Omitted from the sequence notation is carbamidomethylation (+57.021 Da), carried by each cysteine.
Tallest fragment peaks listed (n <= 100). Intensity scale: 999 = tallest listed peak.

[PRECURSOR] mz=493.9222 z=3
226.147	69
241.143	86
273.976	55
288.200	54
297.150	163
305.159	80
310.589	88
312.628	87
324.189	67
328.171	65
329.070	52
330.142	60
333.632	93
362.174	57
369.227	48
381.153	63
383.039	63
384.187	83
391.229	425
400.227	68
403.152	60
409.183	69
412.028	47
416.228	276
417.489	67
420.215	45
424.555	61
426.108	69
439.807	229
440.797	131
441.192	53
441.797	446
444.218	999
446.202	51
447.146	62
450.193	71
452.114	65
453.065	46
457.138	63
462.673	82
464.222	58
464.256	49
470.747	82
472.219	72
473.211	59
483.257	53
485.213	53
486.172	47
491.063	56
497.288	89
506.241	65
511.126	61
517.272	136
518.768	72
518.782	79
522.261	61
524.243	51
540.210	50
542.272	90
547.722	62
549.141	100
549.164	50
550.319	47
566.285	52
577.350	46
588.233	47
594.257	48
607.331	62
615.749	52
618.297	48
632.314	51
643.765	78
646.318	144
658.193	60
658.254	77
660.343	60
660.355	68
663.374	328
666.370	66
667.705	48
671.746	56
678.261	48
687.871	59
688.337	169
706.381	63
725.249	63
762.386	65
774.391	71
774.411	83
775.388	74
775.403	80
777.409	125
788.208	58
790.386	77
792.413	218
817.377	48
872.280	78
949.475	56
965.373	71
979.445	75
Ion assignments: y3 (391.229) | y6 (663.374) | y7 (792.413) | y9++ (518.768) | b3 (297.150) | b4 (444.218) | b6 (688.337) | b7 (817.377) | y7-H2O (774.411) | y7-NH3 (775.388) | b5-NH3 (524.243) | a6 (660.343)
Top hit: QS[Dehydrated]VFPFESGKPFK - long shot

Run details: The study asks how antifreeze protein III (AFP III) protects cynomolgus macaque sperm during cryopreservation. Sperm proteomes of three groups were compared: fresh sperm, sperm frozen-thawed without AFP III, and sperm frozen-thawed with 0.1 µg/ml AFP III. Experimental condition: organism: Macaca fascicularis; material: sperm. Peptides were produced with trypsin as the protease. Measured on timsTOF Pro.